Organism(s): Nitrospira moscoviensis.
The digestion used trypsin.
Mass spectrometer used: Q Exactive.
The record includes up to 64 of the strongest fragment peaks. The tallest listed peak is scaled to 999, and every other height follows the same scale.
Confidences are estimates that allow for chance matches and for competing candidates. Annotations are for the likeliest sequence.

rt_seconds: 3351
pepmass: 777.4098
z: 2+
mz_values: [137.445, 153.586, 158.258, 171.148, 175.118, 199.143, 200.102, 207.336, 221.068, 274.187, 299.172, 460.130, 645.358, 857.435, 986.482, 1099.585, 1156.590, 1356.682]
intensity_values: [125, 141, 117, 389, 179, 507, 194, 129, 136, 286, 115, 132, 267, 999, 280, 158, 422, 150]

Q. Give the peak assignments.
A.
- 175.118: y1 +R
- 274.187: y2 +V
- 645.358: y5 +EIE
- 857.435: y7 +PD
- 986.482: y8 +E
- 1099.585: y9 +L
- 1156.590: y10 +G
- 199.143: b2 +VV
- 171.148: a2
- 200.102: int. AQ
- 299.172: int. VAQ

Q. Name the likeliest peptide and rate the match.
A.
  VVAQGLEPDEIEVR, probability 0.99

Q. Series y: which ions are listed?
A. y1, y2, y5, y7, y8, y9 and y10.

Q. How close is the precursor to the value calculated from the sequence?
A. Referenced to the computed m/z of 777.4121, the error is -3.0 ppm.

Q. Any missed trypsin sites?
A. Zero.